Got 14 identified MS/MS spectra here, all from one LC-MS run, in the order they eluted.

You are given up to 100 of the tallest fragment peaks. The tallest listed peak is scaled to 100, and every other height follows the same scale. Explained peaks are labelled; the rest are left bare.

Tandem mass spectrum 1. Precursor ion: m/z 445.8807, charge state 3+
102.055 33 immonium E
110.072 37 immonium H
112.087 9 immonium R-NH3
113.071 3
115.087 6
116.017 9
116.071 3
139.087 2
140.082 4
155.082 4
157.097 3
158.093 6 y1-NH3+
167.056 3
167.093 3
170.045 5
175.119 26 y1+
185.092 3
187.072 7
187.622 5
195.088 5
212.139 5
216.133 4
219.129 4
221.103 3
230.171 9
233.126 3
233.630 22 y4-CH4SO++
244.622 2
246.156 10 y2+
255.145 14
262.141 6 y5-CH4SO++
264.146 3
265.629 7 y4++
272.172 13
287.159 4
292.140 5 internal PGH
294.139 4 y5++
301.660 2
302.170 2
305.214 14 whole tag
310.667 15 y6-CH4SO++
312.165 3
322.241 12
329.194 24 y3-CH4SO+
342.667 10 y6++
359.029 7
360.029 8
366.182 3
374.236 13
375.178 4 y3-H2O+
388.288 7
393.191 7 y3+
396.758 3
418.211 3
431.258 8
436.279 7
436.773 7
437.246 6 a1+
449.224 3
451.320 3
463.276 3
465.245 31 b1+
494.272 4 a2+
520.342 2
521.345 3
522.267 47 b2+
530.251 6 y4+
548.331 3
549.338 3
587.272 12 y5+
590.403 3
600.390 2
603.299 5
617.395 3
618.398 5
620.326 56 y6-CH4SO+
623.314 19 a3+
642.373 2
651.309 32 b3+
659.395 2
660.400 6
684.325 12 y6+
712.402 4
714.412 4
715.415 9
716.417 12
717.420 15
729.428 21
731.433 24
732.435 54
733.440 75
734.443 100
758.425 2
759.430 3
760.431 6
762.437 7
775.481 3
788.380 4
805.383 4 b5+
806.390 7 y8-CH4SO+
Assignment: (+304.21)-C(+57.02)GEPGHM(+15.99)AR selected as M+1
Assignment confidence: secure
Alternatives: none found
Modifications: a TMTpro tag on the N-terminus, carbamidomethylation on C1 and oxidation on M7 | Intensity explained: 44% | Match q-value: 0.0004

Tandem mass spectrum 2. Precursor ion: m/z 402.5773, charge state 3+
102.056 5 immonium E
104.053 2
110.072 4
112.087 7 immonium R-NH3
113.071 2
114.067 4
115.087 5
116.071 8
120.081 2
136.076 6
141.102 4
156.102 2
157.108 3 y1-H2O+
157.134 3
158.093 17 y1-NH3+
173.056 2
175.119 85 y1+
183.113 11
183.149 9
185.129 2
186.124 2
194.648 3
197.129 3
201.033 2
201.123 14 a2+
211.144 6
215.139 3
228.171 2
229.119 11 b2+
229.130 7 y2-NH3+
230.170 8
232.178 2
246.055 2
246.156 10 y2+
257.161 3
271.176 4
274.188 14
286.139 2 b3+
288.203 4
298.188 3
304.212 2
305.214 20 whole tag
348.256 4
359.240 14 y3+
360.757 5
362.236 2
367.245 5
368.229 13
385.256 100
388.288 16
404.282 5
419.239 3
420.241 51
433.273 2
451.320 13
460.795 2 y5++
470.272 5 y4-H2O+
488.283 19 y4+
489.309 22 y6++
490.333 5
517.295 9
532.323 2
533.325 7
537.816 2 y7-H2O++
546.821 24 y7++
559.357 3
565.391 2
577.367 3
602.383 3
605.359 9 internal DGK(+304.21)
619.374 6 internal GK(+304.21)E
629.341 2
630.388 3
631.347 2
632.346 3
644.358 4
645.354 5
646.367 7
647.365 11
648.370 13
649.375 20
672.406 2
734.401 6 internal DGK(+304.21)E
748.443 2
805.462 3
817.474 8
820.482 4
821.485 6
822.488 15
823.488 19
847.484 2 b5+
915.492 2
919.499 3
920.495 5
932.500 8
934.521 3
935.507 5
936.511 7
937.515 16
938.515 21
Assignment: IDGK(+304.21)EIAR
Assignment confidence: secure
Alternatives: none found
Modifications: a TMTpro tag on K4 | Intensity explained: 33% | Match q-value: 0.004 | Organism: Arabidopsis thaliana

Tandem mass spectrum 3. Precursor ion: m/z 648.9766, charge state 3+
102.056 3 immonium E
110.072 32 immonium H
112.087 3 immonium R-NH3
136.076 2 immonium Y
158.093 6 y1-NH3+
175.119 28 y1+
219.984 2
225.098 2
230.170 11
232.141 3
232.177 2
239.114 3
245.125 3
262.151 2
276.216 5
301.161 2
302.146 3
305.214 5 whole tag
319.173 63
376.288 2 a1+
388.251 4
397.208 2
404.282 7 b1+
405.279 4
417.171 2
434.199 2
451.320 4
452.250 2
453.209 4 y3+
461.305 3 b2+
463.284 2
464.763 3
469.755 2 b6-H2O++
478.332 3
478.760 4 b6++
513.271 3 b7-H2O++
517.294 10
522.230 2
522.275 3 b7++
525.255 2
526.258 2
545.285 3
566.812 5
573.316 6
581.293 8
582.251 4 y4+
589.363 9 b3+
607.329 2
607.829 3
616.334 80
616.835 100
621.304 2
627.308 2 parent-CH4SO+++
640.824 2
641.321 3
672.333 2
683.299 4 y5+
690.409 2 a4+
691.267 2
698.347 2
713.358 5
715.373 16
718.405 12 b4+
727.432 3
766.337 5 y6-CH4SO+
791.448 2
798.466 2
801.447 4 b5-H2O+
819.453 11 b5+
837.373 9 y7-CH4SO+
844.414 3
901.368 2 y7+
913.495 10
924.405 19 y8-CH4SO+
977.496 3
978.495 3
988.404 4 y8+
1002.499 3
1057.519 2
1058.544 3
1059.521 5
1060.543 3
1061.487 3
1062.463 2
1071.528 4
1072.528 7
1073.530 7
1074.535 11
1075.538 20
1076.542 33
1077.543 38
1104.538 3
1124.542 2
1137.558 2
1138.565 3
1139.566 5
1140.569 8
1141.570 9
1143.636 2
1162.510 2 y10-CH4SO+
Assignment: (+304.21)-VGQETHSAM(+15.99)TEYDR selected as M+1
Assignment confidence: secure
Alternatives: none found
Modifications: a TMTpro tag on the N-terminus and oxidation on M9 | Intensity explained: 25% | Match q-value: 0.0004

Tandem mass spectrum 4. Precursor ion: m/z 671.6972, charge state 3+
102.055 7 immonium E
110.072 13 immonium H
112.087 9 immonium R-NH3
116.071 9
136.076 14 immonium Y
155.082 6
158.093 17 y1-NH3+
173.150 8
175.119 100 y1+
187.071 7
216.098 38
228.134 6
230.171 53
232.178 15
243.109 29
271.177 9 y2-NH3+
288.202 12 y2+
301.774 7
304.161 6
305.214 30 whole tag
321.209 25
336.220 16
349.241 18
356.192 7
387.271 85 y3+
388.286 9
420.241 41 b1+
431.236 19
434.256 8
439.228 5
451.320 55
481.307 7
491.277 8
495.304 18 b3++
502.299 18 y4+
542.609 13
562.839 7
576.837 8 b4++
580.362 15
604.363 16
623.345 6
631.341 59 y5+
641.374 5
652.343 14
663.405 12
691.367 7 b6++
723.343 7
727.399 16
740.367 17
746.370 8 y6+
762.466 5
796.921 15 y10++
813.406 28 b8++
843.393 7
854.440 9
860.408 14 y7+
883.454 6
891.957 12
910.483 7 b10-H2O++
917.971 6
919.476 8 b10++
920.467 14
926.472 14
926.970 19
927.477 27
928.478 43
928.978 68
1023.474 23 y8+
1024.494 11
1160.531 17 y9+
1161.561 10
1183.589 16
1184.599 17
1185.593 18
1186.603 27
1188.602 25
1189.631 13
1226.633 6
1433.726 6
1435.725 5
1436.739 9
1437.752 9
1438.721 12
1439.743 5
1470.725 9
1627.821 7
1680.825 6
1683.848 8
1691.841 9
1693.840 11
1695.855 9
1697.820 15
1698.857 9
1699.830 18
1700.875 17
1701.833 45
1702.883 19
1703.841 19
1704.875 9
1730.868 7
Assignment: (+304.21)-DK(+304.21)HYNDEDVIR selected as M+1
Assignment confidence: secure
Alternatives: none found
Modifications: a TMTpro tag on the N-terminus and a TMTpro tag on K2 | Intensity explained: 34% | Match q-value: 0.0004

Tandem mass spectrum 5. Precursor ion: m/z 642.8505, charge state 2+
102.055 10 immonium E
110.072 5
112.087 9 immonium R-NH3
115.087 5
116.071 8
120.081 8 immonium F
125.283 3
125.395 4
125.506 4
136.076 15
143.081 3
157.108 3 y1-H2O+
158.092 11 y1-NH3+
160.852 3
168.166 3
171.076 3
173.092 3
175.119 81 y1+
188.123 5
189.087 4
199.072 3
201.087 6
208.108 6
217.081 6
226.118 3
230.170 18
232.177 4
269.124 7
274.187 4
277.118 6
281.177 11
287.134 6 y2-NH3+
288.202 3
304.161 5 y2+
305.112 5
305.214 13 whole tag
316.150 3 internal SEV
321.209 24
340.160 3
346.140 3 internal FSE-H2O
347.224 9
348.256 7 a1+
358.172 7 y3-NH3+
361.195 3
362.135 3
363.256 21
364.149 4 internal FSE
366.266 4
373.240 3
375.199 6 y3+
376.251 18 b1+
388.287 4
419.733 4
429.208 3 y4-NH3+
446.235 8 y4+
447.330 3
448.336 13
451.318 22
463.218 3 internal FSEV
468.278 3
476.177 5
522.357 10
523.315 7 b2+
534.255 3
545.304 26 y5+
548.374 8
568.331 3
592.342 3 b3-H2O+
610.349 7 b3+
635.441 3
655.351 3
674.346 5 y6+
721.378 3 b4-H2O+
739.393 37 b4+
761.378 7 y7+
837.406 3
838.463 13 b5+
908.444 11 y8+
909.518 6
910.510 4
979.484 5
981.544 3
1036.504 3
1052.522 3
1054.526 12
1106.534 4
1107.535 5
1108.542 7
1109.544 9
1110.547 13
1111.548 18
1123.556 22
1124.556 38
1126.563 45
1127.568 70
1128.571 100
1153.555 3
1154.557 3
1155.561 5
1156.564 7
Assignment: (+304.21)-AFSEVAAER selected as M+1
Assignment confidence: secure
Alternatives: none found
Modifications: a TMTpro tag on the N-terminus | Intensity explained: 32% | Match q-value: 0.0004

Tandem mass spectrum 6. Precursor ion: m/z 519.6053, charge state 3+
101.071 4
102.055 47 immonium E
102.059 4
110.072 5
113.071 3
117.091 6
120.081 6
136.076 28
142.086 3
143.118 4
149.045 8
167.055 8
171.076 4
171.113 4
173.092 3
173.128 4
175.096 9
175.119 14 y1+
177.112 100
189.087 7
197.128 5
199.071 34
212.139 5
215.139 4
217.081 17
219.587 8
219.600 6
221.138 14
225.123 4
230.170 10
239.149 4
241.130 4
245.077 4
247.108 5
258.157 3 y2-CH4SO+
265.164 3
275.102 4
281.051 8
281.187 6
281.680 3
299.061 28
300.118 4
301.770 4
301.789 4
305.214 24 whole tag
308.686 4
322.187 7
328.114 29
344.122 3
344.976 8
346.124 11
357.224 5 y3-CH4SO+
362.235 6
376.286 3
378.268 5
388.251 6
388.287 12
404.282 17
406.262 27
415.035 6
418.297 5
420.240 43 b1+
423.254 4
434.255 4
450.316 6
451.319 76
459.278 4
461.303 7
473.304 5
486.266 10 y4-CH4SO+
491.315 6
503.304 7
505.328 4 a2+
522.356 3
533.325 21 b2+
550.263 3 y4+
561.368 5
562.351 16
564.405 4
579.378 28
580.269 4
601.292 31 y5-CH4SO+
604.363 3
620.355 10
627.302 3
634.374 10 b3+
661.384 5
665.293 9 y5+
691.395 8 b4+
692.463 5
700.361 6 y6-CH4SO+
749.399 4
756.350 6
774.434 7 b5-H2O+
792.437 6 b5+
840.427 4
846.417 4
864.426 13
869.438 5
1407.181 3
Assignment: (+304.21)-DITGTVDEVM(+15.99)R selected as M+1
Assignment confidence: probable
Alternatives: none found
Modifications: a TMTpro tag on the N-terminus and oxidation on M10 | Intensity explained: 24% | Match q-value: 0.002

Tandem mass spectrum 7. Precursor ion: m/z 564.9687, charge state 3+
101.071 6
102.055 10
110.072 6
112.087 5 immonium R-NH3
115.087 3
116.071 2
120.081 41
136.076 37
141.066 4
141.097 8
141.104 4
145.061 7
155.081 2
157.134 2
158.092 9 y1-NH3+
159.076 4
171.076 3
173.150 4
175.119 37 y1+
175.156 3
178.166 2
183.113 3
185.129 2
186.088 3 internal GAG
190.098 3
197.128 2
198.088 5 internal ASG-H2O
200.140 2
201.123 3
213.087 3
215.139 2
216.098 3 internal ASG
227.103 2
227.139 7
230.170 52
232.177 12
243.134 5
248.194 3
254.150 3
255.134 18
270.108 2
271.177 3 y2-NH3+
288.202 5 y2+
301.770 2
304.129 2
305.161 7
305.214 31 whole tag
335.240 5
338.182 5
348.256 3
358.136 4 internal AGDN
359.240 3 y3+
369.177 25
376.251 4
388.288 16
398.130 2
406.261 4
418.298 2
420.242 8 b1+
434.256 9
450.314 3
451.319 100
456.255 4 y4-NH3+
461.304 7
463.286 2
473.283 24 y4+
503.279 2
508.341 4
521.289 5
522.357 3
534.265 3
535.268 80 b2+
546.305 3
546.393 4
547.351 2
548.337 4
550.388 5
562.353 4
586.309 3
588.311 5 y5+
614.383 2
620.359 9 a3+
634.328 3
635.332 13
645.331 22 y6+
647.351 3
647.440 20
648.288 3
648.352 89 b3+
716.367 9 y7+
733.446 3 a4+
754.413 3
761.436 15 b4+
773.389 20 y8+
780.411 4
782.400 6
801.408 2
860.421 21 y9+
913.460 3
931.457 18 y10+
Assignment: (+304.21)-DDIIASGAGDNAIR selected as M+1
Assignment confidence: secure
Alternatives: none found
Modifications: a TMTpro tag on the N-terminus | Intensity explained: 43% | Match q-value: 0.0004 | Organism: Arabidopsis thaliana

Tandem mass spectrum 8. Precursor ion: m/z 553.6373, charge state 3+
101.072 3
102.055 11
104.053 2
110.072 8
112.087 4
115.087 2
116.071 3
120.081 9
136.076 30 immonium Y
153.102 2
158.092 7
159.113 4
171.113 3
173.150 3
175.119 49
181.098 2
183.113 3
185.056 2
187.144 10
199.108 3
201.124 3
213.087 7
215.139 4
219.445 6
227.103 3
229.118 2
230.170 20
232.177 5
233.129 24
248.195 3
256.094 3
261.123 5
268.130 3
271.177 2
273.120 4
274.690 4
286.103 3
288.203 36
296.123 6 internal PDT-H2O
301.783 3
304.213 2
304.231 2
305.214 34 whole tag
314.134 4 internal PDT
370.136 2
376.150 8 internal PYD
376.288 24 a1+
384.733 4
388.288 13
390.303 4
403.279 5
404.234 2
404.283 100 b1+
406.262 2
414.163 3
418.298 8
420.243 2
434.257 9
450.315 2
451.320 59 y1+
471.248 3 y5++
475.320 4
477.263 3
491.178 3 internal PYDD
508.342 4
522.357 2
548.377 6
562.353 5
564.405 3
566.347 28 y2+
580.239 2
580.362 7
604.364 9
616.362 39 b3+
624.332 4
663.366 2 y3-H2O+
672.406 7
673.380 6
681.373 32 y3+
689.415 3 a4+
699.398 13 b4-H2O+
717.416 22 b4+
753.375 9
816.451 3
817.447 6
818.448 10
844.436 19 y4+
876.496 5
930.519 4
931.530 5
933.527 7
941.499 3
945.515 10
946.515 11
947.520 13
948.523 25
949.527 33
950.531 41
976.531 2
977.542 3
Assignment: (+304.21)-VPDTPYDDK(+304.21) selected as M+1
Assignment confidence: secure
Alternatives: none found
Modifications: a TMTpro tag on the N-terminus and a TMTpro tag on K9 | Intensity explained: 42% | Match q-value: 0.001

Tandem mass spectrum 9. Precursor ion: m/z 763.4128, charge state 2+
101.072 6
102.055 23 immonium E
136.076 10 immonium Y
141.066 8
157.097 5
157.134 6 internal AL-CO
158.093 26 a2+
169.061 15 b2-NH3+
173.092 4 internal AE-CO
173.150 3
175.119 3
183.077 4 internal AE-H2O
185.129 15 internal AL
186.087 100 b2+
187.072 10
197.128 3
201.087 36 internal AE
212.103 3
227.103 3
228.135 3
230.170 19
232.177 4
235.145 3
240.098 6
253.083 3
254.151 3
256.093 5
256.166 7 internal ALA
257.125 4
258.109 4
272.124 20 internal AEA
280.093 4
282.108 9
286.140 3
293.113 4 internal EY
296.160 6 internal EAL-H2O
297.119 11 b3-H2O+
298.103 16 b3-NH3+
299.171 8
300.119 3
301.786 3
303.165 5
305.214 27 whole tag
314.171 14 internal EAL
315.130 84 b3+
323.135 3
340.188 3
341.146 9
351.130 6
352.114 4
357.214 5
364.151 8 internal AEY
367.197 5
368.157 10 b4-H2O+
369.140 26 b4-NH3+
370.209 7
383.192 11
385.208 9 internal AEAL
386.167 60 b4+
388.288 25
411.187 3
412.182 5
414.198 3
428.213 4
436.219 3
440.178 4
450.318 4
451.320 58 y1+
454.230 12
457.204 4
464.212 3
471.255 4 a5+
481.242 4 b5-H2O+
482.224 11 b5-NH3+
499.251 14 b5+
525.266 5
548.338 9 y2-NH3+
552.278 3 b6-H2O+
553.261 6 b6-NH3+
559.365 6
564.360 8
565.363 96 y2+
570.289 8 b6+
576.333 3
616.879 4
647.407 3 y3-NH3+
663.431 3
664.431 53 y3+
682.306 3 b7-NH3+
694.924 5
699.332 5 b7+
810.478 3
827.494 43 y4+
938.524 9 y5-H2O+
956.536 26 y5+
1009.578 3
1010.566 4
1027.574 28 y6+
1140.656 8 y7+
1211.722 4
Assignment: NAEALAEYVNK(+304.21)
Assignment confidence: secure
Alternatives: none found
Modifications: a TMTpro tag on K11 | Intensity explained: 75% | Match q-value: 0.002

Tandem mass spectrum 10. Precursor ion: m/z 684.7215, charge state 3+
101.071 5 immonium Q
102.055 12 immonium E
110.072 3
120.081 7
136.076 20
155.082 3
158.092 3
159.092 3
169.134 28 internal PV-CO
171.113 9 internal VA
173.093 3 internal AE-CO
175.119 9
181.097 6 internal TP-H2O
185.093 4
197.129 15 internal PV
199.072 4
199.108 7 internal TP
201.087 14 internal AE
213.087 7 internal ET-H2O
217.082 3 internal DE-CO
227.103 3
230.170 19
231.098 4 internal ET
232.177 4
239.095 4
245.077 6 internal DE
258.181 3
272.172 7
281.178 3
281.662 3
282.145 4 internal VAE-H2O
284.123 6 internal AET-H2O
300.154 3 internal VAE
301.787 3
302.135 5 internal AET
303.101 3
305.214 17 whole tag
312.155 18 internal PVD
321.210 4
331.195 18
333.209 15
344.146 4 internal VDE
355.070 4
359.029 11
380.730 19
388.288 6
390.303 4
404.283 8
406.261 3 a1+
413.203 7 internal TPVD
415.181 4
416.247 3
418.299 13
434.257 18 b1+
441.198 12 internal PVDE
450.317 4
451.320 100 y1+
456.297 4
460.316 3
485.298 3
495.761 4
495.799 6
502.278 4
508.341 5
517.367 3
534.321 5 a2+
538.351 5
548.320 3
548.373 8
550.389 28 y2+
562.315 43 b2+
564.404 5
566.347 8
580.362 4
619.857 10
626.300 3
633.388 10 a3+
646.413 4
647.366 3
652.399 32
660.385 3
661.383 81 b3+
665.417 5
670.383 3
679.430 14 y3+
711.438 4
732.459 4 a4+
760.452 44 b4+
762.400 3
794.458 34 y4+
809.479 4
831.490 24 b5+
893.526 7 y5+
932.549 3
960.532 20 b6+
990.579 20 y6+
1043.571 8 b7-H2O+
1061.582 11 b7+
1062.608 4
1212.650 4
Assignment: (+304.21)-EQVVAETPVDEVK(+304.21) selected as M+1
Assignment confidence: secure
Alternatives: none found
Modifications: a TMTpro tag on the N-terminus and a TMTpro tag on K13 | Intensity explained: 65% | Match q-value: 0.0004

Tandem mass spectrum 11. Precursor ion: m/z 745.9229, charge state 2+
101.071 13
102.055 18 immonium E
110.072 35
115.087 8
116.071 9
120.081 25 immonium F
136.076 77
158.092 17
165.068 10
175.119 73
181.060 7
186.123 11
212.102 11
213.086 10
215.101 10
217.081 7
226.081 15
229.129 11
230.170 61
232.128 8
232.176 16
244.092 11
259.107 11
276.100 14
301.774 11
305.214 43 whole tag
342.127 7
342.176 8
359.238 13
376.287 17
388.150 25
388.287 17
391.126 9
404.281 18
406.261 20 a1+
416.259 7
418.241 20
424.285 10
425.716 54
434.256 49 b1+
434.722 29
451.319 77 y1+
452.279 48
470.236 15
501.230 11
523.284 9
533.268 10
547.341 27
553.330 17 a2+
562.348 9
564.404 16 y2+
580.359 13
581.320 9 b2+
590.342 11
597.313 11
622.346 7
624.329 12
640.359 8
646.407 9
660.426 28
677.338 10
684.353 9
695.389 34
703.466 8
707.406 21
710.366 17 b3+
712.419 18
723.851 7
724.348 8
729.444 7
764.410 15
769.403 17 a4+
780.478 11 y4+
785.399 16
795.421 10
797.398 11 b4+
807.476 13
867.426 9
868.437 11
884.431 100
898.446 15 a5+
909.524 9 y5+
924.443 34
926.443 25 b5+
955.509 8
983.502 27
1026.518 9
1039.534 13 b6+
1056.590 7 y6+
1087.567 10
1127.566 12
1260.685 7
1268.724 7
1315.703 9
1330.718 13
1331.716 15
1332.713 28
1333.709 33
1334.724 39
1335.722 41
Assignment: (+304.21)-EFESELK(+304.21) selected as M+1
Assignment confidence: secure
Alternatives: none found
Modifications: a TMTpro tag on the N-terminus and a TMTpro tag on K7 | Intensity explained: 21% | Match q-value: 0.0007

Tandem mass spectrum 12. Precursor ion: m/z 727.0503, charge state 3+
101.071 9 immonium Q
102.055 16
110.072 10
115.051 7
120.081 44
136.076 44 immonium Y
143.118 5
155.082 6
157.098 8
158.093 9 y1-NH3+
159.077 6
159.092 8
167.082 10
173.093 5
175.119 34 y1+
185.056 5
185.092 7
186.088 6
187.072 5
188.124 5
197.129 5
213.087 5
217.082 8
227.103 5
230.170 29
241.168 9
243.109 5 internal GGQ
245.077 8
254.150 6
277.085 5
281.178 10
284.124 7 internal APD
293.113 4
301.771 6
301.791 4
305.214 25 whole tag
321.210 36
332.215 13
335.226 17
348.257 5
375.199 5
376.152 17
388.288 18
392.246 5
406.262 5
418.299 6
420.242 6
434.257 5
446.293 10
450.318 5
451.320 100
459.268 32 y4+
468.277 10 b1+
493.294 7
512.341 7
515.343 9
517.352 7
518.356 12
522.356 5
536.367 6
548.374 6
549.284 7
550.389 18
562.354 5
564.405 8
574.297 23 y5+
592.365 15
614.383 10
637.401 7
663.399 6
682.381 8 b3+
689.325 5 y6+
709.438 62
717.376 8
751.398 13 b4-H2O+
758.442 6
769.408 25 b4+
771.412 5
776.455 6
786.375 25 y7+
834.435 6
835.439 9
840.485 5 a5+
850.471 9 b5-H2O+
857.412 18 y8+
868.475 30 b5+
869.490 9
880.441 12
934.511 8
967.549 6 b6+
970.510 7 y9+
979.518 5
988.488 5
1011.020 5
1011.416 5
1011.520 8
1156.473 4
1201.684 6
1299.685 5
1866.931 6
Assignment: (+304.21)-YVDSVVGGQIAPDN(+0.98)NIGR
Assignment confidence: secure
Alternatives: none found
Modifications: a TMTpro tag on the N-terminus and deamidation on N14 | Intensity explained: 30% | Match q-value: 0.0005

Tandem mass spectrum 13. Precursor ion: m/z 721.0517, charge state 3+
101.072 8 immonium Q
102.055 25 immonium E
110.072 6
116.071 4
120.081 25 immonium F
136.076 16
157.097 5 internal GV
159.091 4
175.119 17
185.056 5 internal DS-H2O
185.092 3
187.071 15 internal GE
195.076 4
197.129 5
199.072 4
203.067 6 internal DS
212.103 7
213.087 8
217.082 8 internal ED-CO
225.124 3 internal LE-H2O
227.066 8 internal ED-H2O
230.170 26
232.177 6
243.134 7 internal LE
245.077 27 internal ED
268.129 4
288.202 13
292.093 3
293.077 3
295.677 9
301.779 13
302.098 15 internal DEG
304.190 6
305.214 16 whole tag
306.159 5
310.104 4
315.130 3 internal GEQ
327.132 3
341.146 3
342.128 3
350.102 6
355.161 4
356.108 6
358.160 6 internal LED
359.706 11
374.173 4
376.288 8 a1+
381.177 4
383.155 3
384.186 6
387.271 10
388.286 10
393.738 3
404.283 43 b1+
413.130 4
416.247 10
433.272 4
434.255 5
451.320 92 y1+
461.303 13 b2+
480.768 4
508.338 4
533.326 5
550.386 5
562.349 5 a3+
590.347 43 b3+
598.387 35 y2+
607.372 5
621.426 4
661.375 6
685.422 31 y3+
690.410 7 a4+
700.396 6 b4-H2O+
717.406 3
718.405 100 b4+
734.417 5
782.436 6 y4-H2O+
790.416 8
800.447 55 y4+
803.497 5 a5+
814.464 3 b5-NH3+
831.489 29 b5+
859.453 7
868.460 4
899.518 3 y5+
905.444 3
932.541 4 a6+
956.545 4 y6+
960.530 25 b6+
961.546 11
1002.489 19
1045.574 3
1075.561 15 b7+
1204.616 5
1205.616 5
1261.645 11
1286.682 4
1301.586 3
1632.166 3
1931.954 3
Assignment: (+304.21)-VGEQLEDEGVDSFK(+304.21) selected as M+1
Assignment confidence: secure
Alternatives: none found
Modifications: a TMTpro tag on the N-terminus and a TMTpro tag on K14 | Intensity explained: 64% | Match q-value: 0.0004

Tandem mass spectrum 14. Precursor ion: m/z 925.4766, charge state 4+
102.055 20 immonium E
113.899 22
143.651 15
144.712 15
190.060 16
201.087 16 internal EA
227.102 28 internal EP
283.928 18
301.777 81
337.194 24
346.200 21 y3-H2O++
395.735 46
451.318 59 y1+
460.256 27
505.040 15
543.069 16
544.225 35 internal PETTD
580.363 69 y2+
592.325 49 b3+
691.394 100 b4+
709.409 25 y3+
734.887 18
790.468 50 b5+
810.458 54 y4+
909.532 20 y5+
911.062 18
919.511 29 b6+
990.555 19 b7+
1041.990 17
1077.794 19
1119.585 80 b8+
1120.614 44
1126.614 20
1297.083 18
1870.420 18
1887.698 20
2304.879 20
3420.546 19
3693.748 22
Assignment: (+304.21)-AESVVEAEPETTDIEAVVVSDVSEVTEEK(+304.21)
Assignment confidence: probable
Alternatives: none found
Modifications: a TMTpro tag on the N-terminus and a TMTpro tag on K29 | Intensity explained: 55% | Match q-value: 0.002

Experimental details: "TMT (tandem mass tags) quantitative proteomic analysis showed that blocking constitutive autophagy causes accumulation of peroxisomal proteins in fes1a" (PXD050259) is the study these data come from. Derived from Arabidopsis thaliana. Sample details: material: seedlings; medium: MS solid medium. enzyme=trypsin. The instrument in this experiment was Q Exactive HF; ions were fragmented by HCD.